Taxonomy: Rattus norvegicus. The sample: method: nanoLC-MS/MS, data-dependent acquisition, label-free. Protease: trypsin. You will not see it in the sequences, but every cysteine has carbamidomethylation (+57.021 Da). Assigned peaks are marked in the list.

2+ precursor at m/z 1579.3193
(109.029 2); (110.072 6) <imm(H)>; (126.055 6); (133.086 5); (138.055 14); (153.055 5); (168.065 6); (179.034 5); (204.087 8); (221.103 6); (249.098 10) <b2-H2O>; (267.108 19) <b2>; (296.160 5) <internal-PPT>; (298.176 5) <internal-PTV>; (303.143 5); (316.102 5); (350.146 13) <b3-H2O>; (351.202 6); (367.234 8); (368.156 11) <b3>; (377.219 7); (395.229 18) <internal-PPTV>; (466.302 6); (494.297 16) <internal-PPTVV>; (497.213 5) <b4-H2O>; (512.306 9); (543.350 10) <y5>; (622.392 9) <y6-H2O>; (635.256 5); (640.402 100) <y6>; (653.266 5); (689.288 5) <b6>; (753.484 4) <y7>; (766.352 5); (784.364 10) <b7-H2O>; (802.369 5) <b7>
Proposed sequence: EHTFSSLLCASDAELSETLSLLLPPTVVK (0.90)
PTMs: only the fixed ones
Formula: C140H229N33O47S
Theoretical neutral mass: 3156.6264 Da
Error: -0.8 ppm
Intensity explained: 68%
Cleavages seen: 7 of 28
Order not fixed by the main ion series: E1-H2, F4-S6, L8-L22, P25-K29